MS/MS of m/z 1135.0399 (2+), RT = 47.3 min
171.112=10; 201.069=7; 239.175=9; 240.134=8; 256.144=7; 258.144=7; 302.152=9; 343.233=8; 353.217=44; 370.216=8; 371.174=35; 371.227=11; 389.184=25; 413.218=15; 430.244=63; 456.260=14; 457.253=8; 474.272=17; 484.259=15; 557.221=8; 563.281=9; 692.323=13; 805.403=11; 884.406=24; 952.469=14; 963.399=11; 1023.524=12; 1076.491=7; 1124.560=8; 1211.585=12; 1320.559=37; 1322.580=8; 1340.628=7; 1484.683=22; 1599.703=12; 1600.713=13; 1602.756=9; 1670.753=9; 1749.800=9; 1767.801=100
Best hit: GLMSLPADGSESTAFIEDW[Oxidation]VK
Confidence in the match: 0.70
Labelled peaks:
ion	m/z
b(2)	171.112
b(3)	302.152
b(4)-H2O	371.174
b(4)	389.184
y(3)-H2O	430.244
b(5)-H2O	484.259
internal-PADGSE	557.221
y(4)	563.281
y(5)	692.323
y(6)	805.403
y(16)++	884.406
y(7)	952.469
y(8)	1023.524
y(9)	1124.560
y(10)	1211.585
y(11)	1340.628
y(13)	1484.683
y(14)	1599.703
y(14) M+1	1600.713
y(15)	1670.753
y(16)-H2O	1749.800
y(16)	1767.801

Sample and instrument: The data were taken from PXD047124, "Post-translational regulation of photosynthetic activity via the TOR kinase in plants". The sample comes from Nicotiana benthamiana. The sample: material: leaf; treatment: AZD-8055 (TOR inhibitor); dose: 10 µM. Protein cleavage by trypsin. Mass spectrometer: Q Exactive. Fragmentation method: HCD.